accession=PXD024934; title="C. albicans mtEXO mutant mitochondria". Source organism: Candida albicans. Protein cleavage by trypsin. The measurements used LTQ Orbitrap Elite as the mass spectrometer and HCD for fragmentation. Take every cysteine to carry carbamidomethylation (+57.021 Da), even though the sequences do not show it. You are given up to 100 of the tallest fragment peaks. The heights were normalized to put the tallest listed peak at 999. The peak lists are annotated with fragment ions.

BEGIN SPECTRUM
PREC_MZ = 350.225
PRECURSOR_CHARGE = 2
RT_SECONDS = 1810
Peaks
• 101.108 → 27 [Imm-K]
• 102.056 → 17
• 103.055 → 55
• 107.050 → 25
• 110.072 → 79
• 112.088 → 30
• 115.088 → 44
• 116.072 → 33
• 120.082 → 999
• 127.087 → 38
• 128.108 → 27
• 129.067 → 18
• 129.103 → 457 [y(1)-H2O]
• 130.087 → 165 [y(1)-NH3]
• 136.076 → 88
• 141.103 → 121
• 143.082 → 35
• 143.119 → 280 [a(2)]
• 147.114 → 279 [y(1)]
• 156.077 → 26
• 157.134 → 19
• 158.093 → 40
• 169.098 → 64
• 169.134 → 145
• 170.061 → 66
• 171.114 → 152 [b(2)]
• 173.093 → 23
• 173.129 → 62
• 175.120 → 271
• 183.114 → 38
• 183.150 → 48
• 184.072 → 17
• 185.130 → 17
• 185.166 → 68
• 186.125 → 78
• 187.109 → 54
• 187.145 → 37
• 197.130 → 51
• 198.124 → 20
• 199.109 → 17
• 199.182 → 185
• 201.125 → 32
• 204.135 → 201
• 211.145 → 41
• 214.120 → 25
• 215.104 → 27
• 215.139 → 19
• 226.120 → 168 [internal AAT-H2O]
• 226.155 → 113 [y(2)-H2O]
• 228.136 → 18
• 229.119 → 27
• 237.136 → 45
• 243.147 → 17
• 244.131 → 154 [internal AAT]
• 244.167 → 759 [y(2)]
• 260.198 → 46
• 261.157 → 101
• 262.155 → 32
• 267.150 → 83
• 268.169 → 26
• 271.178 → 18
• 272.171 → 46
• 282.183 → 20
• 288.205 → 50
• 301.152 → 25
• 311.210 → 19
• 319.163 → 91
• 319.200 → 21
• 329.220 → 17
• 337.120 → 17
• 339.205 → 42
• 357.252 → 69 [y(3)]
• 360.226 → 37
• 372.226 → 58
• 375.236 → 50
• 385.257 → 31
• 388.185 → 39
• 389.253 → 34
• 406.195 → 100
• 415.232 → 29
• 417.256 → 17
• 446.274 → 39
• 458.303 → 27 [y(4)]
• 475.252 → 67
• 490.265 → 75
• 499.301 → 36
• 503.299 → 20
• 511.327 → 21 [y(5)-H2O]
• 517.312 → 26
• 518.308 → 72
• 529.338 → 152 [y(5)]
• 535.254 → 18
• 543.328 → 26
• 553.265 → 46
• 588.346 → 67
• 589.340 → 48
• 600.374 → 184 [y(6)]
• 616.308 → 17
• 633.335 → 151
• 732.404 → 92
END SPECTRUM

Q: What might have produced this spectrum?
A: VAATLPK
Est. probability: 0.99
Next best: none found